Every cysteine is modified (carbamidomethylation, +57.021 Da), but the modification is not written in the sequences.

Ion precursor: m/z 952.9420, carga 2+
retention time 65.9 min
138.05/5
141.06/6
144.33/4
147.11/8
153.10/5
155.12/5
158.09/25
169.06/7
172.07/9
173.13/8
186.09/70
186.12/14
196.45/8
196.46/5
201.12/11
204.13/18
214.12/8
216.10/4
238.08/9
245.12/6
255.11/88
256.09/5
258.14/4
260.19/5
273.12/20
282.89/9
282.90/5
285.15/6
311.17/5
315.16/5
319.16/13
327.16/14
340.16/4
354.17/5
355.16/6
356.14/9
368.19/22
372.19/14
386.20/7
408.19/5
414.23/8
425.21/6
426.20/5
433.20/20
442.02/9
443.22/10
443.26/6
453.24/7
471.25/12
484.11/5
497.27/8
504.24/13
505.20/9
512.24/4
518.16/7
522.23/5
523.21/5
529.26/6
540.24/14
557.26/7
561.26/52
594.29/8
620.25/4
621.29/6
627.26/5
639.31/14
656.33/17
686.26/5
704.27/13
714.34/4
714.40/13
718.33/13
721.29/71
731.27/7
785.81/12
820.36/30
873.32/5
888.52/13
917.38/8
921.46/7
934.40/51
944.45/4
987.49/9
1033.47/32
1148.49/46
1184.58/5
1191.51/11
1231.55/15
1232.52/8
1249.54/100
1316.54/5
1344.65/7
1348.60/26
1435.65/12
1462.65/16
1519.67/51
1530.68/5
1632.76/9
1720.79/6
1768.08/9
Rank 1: NASLGNVTDVNVCGANDGK
Confidence: 99%
Modified residues: only the fixed ones; Chemical formula: C75H125N25O31S; Calculated monoisotopic mass: 1903.8694 Da; Precursor error: +0.0 ppm; Share of listed intensity explained: 71%; Protein: Uncharacterized protein (A0A671VDG2); Species: Sparus aurata; Measured neutral mass: 1903.869 Da; Order taken from the database: N1-A2
Interpreted peaks: 147.11: y1 | 204.13: y2 | 319.16: y3 | 433.20: y4 | 504.24: y5 | 561.26: y6 | 721.29: y7 | 820.36: y8 | 934.40: y9 | 1033.47: y10 | 1148.49: y11 | 1249.54: y12 | 1348.60: y13 | 1462.65: y14 | 1519.67: y15 | 1632.76: y16 | 186.09: b2 | 273.12: b3 | 386.20: b4 | 443.22: b5 | 557.26: b6 | 656.33: b7 | 1184.58: b12 | 186.12: y2-H2O | 704.27: y7-NH3 | 917.38: y9-NH3 | 1232.52: y12-NH3 | 169.06: b2-NH3 | 255.11: b3-H2O | 256.09: b3-NH3 | 368.19: b4-H2O | 425.21: b5-H2O | 426.20: b5-NH3 | 540.24: b6-NH3 | 639.31: b7-NH3 | 158.09: a2 | 245.12: a3 | 172.07: internal GN | 173.13: internal SL-CO | 201.12: internal SL | 214.12: internal NV | 258.14: internal SLG | 285.15: internal LGN | 315.16: internal NVT | 372.19: internal SLGN

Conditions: In terms of species, the sample is from Sparus aurata. Recorded for this sample: material: skin mucus; treatment: repeated net-handling. For digestion, trypsin was used. The instrument was Q Exactive.